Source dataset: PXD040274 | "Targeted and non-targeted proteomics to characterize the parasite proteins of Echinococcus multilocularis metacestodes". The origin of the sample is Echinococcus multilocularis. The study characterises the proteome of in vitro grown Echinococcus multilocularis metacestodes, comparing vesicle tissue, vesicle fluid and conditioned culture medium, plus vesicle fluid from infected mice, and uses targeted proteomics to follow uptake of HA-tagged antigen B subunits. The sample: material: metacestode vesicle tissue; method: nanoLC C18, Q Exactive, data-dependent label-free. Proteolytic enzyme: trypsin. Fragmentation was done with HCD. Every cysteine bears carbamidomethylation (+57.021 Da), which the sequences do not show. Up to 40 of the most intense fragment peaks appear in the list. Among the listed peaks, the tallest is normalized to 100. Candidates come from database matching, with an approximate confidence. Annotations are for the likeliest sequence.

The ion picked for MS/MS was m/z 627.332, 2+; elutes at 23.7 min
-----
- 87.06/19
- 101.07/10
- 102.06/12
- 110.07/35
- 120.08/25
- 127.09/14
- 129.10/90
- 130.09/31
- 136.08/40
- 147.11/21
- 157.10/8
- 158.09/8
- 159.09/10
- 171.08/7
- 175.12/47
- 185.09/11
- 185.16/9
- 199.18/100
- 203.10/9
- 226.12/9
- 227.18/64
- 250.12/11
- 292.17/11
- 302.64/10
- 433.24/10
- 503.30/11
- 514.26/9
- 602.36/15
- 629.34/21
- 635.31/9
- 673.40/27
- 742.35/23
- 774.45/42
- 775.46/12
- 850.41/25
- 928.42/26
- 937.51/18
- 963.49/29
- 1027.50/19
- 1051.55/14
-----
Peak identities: 199.18 (a2), 129.10 (y1-H2O), 227.18 (b2), 110.07 (Imm-H), 130.09 (y1-NH3), 928.42 (y8), 742.35 (y7), 147.11 (y1), 1027.50 (y9), 87.06 (Imm-N), 159.09 (Imm-W), 433.24 (y4), 514.26 (y9++)
Sequence: LIVWDGHTANK (probable, 90%)
Mods: none; Calculated mass: 1252.6564 Da; Bonds covered: 5 of 10; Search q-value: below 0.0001; From protein: Guanine nucleotide binding protein subunit beta (A0A068Y1S0); Protein positions: 95-105